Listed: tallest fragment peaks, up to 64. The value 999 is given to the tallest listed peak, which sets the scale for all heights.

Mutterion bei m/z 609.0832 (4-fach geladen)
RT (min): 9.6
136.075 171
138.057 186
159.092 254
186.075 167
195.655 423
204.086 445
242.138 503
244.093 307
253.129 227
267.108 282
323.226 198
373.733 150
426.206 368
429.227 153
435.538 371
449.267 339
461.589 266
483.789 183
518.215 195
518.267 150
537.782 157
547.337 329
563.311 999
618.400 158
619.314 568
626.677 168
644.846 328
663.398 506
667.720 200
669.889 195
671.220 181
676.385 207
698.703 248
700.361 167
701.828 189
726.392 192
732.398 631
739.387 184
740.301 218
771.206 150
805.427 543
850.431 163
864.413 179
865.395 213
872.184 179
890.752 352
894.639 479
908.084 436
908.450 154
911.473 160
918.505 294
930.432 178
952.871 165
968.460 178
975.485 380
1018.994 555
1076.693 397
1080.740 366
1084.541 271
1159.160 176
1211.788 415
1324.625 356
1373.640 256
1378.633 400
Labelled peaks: 663.398: y3+ +PDK[TMTpro], 563.311: y7++, 644.846: y8++ +Y, 547.337: b2+ +[TMTpro]-EL, 676.385: b3+ +Q[Deamidated], 805.427: b4+ +E, 918.505: b5+ +L, 911.473: y5-H2O+, 700.361: y9-NH3++, 136.075: immonium Y
Assignment: [TMTpro]-ELQ[Deamidated]ELVQYPVEHPDK[TMTpro], 0.99
Mass error: -1.9 ppm
Cleavages seen: 7 of 14
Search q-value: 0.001
From protein: Transitional endoplasmic reticulum ATPase (VCP, P55072)

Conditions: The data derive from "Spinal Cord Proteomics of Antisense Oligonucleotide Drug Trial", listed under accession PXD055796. Derived from Homo sapiens. Recorded for this sample: run type: fraction series; material: spinal cord tissue; extract: high-pH reversed-phase peptide fraction; fraction: 60. Proteolytic enzyme: trypsin. Spectra from Orbitrap Astral, fragmentation method HCD.